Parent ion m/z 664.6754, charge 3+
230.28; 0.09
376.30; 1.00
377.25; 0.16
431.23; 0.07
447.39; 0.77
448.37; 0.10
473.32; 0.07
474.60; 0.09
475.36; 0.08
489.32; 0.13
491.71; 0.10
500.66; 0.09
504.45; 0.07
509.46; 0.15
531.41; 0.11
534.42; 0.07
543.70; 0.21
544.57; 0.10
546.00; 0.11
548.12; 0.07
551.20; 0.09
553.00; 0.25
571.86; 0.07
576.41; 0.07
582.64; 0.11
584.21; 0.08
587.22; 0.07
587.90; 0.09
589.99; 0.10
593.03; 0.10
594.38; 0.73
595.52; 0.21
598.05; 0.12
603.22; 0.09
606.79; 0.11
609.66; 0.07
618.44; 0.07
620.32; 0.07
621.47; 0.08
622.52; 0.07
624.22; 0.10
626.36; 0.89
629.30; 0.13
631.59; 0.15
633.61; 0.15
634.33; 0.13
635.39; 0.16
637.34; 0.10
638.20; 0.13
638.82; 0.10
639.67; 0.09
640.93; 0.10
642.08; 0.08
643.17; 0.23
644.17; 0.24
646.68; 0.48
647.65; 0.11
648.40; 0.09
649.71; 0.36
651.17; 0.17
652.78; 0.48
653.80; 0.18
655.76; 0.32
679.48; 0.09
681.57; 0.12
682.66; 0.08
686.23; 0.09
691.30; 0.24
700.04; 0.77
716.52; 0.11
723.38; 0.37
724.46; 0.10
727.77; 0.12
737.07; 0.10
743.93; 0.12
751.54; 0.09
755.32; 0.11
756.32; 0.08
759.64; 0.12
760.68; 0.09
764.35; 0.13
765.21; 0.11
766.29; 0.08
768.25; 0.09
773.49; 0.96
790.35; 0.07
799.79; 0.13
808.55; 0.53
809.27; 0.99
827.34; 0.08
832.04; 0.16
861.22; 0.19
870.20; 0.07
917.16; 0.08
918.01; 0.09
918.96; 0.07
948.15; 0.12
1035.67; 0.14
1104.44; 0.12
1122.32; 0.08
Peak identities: {"y(1)": 376.30, "y(1) M+1": 377.25, "y(2)": 447.39, "y(2) M+1": 448.37, "y(3)-H2O": 576.41, "y(3)": 594.38, "y(3) M+1": 595.52, "b(10)-H2O 2+": 626.36, "b(10) 2+": 635.39, "b(11) 2+": 700.04, "y(11) 2+": 716.52, "y(4)": 723.38, "y(4) M+1": 724.46, "b(12) 2+": 773.49, "b(5)": 790.35, "b(13) 2+": 809.27}
Proposed peptide: [TMT6plex]-SLMDNASSSFEFAK[TMT6plex]
Reliability: very strong
PTMs: a TMT 6/10/11-plex tag on the N-terminus and a TMT 6/10/11-plex tag on K14
Formula: C82[13C]8H140N18[15N]2O28S
Calculated monoisotopic mass: 1991.0076 Da
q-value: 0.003
Protein match: Intraflagellar transport protein 56 (IFT56, A0AVF1)
Location: 244-257
Species: Homo sapiens
Residues whose order the peaks leave open: S1-M3, D4-N5, A6-F10

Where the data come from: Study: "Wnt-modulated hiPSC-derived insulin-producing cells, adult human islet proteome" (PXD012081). The sample analysed here came from Homo sapiens. Experimental condition: run type: fraction series; material: hiPSC-derived pancreatic endocrine cells and adult pancreatic islets (mixed in TMT pool); extract: basic pH reversed-phase peptide fraction. Protease for the digest: trypsin. Mass spectrometer Orbitrap Fusion, fragmentation CID. Fragment tolerance: 0.5 m/z.